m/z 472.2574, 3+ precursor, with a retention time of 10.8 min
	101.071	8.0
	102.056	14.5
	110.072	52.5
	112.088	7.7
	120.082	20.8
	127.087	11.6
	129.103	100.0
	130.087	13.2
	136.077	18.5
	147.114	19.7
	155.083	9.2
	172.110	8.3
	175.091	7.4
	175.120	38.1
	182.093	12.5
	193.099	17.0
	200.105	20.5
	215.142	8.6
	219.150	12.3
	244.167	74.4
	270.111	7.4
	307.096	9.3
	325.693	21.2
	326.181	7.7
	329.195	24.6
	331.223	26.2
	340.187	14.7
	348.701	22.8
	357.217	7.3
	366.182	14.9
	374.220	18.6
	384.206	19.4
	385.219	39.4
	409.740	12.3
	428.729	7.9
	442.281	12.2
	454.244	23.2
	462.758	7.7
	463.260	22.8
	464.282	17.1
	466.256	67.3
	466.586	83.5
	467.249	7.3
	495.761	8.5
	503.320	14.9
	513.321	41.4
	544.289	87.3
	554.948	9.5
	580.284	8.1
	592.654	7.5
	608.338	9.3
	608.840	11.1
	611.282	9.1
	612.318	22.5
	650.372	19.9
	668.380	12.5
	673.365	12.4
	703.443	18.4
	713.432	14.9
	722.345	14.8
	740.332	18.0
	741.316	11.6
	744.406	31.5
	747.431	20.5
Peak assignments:
101.071,a1
110.072,Imm-H
112.088,Imm-R-NH3
127.087,internal PG-CO
155.083,internal PG
172.110,a2
175.120,y1
182.093,b2-H2O
200.105,b2
270.111,internal PGD
325.693,y6++
329.195,y3
374.220,y7++
409.740,y8++
442.281,y4
466.256,precursor-H2O+++
466.586,precursor-NH3+++
467.249,y9++
495.761,y10++
513.321,y5
544.289,y11++
580.284,b6-NH3
608.338,y12++
608.840,y12++ isotope
612.318,b13-NH3++
650.372,y6
747.431,y7
Proposed sequence: QAKPGDAPHALPGR (99%)
Chemical formula: C61H99N21O18
Precursor error: +1.9 ppm
Explained intensity: 47%
Bond coverage: 11 of 13
From protein: Nitroreductase (C3Y92_10055, A0A4P6HNE1)
Order taken from the database: Q1-A2, P12-G13

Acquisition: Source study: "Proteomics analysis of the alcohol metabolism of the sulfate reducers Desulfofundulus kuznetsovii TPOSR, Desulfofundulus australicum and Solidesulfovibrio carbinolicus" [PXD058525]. The sample: material: cells; genotype: wild type; treatment: electron donor: methanol; dose: 20 mM; medium: sulfate basal medium with cobalt and vitamin B12; time: mid-exponential phase. Digest: trypsin. Spectra from Orbitrap Exploris 480, fragmentation method HCD.